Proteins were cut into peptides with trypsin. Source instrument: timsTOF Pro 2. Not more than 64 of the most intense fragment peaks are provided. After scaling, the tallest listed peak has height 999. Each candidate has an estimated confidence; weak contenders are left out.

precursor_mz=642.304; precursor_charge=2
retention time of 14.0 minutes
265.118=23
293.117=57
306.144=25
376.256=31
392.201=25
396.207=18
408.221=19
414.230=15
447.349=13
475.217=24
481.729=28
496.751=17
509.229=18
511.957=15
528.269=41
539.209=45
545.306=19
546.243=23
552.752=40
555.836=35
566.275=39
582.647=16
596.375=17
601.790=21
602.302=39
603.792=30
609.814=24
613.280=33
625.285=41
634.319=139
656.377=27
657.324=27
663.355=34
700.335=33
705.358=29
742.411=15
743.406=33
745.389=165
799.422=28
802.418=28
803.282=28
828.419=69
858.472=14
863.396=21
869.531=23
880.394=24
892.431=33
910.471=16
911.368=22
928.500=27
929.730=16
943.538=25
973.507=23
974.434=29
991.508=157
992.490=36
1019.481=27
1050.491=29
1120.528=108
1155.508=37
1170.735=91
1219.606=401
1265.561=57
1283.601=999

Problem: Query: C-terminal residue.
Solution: The residue is lysine (K).

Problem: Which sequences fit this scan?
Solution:
1. YEVM[Oxidation]AEQNRK (prob. 0.99)

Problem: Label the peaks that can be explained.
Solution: 265.118 a2, 293.117 b2, 475.217 b4-CH4SO, 539.209 b4, 545.306 y4, 657.324 y5-NH3, 745.389 y6, 892.431 y7, 973.507 y8-H2O, 991.508 y8, 1120.528 y9, 1283.601 prec

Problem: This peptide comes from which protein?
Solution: Keratin, type I cytoskeletal 19 (KRT19, P08727), residues 256 to 265.

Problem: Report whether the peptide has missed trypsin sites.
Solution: n = 1; after R9.

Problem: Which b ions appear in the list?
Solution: b2 and b4.

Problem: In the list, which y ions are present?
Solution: y4, y6, y7, y8 and y9.